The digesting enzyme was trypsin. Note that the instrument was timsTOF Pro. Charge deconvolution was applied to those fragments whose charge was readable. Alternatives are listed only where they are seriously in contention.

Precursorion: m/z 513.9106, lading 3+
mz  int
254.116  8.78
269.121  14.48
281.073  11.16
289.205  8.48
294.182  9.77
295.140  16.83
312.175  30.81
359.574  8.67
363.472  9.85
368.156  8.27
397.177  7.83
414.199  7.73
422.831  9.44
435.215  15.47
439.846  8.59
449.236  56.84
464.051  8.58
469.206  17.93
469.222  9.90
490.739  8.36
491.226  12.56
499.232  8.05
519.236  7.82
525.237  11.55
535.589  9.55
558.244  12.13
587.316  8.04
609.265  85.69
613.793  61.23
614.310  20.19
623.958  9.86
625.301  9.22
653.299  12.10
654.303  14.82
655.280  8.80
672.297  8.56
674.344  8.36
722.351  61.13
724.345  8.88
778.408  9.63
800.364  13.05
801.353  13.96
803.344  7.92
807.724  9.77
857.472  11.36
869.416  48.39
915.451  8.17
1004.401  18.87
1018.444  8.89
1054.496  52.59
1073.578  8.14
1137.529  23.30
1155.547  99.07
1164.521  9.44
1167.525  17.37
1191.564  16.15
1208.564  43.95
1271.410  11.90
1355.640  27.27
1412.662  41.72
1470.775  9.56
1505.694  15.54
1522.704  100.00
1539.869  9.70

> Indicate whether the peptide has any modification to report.
Yes. Modification list: carbamidomethylation on C11.

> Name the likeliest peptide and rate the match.
QGGAATGQFLC(cam)HHR
Probability correct: 99%

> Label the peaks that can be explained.
312.18 is y2; 368.16 is b5-17; 435.22 is y6^2+; 449.24 is y3; 469.21 is b6-17; 519.24 is y8-17^2+; 525.24 is b7-18; 558.24 is int(FLC(cam)H); 609.27 is y4; 613.79 is y10^2+; 653.30 is b8-18; 722.35 is y5; 800.36 is b9-18; 801.35 is b9-17; 869.42 is y6; 1054.50 is y8; 1137.53 is y9-18; 1155.55 is y9; 1208.56 is y10-18

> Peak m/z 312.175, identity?
At m/z 312.175 the ion is y2, which denotes the last 2 residues (HR), charge 1+.

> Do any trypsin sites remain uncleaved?
Count: 0.

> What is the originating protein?
4-trimethylaminobutyraldehyde dehydrogenase (Aldh9a1, Q9JLJ2), residues 210 to 223.